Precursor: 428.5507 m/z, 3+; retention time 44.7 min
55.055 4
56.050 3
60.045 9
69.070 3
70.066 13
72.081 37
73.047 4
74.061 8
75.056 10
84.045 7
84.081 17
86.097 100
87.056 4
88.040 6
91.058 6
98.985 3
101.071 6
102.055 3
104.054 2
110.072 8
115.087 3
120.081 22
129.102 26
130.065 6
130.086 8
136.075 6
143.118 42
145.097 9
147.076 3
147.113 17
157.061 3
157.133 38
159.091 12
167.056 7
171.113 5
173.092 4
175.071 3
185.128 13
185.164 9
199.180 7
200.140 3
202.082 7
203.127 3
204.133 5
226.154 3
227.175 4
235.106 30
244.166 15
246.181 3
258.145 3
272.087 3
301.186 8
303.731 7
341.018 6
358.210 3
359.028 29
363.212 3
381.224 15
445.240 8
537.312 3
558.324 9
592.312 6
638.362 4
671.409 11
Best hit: GISSDWTGVPHK
Reliability: very likely, 95%
Theoretical neutral mass: 1282.6306 Da | Intensity explained: 50% | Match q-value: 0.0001 | Neutral mass: 1282.630 Da
Marked peaks: 147.113 y1; 74.061 y1²⁺; 381.224 y3; 537.312 y5; 638.362 y6; 171.113 b2; 258.145 b3; 129.102 y1-H2O; 130.086 y1-NH3; 363.212 y3-H2O; 143.118 a2; 147.076 int(SS-CO); 157.061 int(SS-H2O); 175.071 int(SS); 60.045 immonium S; 70.066 immonium P; 72.081 immonium V; 84.081 immonium K-NH3; 86.097 immonium L/I; 88.040 immonium D; 110.072 immonium H; 159.091 immonium W
Apparently also in the isolation window: AIILSGGPK/2 at m/z 428.27, with 185.128 b2; 244.166 y2; 301.186 y3; 358.210 y4; 445.240 y5; 558.324 y6; 671.409 y7

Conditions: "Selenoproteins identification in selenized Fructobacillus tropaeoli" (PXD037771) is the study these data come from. Species: Fructobacillus tropaeoli. Experimental condition: strain: CRL 2034; material: cell-free extract; medium: MRSf; time: 24 h growth; extract: size-exclusion chromatography selenium peak fraction, trypsin digest. The digestion used trypsin. Run on Q Exactive HF, fragmented with HCD.